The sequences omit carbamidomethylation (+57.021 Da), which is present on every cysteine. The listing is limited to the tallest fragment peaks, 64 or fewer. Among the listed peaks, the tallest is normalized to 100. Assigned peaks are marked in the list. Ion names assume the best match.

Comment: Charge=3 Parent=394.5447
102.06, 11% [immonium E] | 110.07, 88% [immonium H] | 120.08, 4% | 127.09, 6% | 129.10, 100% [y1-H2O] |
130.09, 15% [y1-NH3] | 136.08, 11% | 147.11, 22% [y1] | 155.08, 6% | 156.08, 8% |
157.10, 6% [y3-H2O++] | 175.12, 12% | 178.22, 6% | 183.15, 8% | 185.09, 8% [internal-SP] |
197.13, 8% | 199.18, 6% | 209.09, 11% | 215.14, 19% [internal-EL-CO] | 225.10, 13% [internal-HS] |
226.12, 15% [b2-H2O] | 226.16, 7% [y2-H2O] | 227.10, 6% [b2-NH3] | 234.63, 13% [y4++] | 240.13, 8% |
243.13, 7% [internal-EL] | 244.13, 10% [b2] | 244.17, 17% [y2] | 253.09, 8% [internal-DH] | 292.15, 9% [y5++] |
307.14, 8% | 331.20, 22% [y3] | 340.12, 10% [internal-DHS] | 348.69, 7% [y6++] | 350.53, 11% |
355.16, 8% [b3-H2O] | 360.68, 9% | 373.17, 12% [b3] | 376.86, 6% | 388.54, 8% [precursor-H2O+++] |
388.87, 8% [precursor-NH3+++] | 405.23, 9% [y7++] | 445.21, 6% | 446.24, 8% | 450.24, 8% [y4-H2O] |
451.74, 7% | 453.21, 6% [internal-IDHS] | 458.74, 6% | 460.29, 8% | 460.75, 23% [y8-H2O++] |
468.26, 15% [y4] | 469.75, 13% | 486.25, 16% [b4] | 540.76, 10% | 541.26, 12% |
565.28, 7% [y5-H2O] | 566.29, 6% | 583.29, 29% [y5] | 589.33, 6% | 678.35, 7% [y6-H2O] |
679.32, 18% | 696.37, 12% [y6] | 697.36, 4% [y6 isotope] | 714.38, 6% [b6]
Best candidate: DKELIDHSPK 99%
PTMs: none
Elemental formula: C51H84N14O18
Theoretical neutral mass: 1180.6088 Da
Error: +2.9 ppm
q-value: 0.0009
Observed mass: 1180.612 Da
Specificity: one end was not made by the enzyme

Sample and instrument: The sample: run type: standard; material: synthetic tryptic peptide pool. Recorded with HCD fragmentation (instrument: Orbitrap Fusion ETD). No biological sample was used; the peptides were synthesised.